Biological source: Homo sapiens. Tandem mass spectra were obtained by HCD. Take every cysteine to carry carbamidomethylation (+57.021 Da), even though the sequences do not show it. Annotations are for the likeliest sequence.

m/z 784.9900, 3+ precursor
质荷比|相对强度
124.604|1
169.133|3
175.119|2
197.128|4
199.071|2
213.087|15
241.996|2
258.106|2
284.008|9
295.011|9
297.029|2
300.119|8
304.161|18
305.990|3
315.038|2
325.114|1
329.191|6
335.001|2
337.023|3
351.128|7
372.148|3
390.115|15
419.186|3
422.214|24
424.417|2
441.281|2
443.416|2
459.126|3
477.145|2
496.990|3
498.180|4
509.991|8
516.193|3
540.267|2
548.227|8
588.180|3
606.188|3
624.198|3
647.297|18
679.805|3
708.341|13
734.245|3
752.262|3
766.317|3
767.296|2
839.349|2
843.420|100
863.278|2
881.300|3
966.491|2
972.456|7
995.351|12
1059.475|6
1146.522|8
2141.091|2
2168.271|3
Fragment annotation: internal PV-CO = 169.133, y1 = 175.119, internal PV = 197.128, internal PD = 213.087, internal EQ = 258.106, internal PDS = 300.119, y2 = 304.161, internal QEN = 372.148, b3-H2O = 390.115, y3 = 419.186, y7++ = 422.214, b4-H2O = 477.145, internal PDSSE = 516.193, internal PVVED = 540.267, y4 = 548.227, b5-H2O = 606.188, b5 = 624.198, y5 = 647.297, y12++ = 679.805, b6-H2O = 734.245, b6 = 752.262, y7 = 843.420, b7-H2O = 863.278, b7 = 881.300, y8 = 972.456, b8 = 995.351, y9 = 1059.475, y10 = 1146.522
Best candidate: EMM[Oxidation]SEQENPDSSEPVVEDER
Confidence: 0.55
Not ruled out: EM[Oxidation]MSEQENPDSSEPVVEDER (prob. 0.45)
These differ only in where the modification sits.
Protein: Aspartyl/asparaginyl beta-hydroxylase (ASPH, Q12797); Position in protein: 228-247; Organism: Homo sapiens; Precursor neutral mass: 2351.948 Da